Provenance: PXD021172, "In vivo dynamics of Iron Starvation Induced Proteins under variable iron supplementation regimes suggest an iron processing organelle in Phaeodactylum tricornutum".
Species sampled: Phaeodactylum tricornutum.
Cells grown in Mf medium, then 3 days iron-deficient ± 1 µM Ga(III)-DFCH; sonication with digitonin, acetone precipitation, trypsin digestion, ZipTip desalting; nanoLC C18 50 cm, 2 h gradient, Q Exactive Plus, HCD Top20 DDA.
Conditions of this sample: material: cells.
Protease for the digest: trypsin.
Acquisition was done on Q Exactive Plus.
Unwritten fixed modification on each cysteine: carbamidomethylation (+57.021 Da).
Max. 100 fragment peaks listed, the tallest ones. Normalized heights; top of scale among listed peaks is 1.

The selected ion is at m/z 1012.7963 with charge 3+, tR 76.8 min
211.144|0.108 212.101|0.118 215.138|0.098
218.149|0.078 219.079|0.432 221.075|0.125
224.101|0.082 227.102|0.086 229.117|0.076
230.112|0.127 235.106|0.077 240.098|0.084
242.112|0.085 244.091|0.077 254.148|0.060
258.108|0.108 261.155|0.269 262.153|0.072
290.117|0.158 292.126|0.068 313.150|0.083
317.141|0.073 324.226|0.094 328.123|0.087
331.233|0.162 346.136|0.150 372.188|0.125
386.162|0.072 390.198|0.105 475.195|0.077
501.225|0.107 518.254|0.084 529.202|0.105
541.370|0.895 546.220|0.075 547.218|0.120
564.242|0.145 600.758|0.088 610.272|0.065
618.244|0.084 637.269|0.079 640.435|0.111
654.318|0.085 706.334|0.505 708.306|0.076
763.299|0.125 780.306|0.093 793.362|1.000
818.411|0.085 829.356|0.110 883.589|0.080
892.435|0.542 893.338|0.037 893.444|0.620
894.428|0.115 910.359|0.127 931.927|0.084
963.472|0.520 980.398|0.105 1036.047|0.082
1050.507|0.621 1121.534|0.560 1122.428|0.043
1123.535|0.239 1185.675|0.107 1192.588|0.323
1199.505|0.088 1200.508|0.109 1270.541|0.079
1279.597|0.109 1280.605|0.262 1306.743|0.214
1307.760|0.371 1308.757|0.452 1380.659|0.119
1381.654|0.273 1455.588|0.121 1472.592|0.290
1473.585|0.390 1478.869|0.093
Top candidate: NSGSFASEFSNAASDIATSAASAVSSTQENK
Confidence: confident, 99%
Could also be: none in contention
PTMs: none
Chemical formula: C124H194N36O53
Precursor error: +2.6 ppm
Intensity explained: 53%
Bonds covered: 18 of 30
Species: Phaeodactylum tricornutum
Neutral mass: 3035.367 Da
Residues whose order the peaks leave open: N1-S4, F5-A6, S7-E8, F9-A12, S14-D15, I16-A17, S26-T27, N30-K31
Fragment assignments:
* 212.101 = internal-TQ-H2O
* 229.117 = internal-DI
* 230.112 = internal-TQ
* 235.106 = internal-SF
* 240.098 = internal-QE-H2O
* 244.091 = internal-EN
* 258.108 = internal-QE
* 261.155 = y2
* 292.126 = internal-GSF
* 328.123 = b4-H2O
* 346.136 = b4
* 372.188 = y3-H2O
* 390.198 = y3
* 475.195 = b5-H2O
* 501.225 = y4-NH3
* 518.254 = y4
* 547.218 = b6-NH3
* 564.242 = b6
* 706.334 = y6
* 763.299 = b8-NH3
* 780.306 = b8
* 793.362 = y7
* 892.435 = y8
* 910.359 = b9-NH3
* 963.472 = y9
* 1050.507 = y10
* 1121.534 = y11
* 1192.588 = y12
* 1199.505 = b12
* 1200.508 = b12 M+1
* 1270.541 = b13
* 1279.597 = y13
* 1380.659 = y14
* 1455.588 = b15-NH3
* 1472.592 = b15
* 1473.585 = b15 M+1
Probably co-isolated: M[Oxidation]AAQEGIGGFYAGLVPILAK (2+), giving y2 218.149, b2 219.079, b3 290.117, y3 331.233, y5 541.370, y6 640.435